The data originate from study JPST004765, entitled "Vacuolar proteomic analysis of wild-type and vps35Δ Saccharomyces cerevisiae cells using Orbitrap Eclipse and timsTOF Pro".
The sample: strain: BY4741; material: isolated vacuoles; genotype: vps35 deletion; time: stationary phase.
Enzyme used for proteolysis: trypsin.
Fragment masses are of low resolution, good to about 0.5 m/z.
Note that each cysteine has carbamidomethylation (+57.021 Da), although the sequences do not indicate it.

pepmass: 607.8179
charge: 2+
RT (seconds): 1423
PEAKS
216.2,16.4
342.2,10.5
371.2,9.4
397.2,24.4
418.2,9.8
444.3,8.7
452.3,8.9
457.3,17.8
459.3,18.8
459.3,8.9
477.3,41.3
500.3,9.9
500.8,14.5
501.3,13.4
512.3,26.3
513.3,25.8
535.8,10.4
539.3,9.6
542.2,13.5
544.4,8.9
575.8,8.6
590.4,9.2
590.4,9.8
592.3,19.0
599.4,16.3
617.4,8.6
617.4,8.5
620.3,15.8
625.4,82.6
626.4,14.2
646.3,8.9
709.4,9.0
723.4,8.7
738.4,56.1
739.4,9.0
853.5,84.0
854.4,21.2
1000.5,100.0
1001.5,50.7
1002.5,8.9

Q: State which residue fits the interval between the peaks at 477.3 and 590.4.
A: gap=113.1; residue=leucine or isoleucine (L/I); residue mass=113.1

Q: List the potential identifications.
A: TLFDILDYSK
P(correct): 99%
Alternatives: nothing close

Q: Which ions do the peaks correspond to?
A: 397.2 [y3], 512.3 [y4], 625.4 [y5], 738.4 [y6], 853.5 [y7], 1000.5 [y8], 500.8 [y8^2], 477.3 [b4], 590.4 [b5], 216.2 [y2-H2O], 459.3 [b4-H2O], 626.4 [y5 iso1], 739.4 [y6 iso1], 854.4 [y7 iso1], 1001.5 [y8 iso1]

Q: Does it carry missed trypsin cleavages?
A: No.

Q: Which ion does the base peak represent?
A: The peak at m/z 1000.5 is assigned to y8, which represents the last 8 residues (FDILDYSK), charge 1+.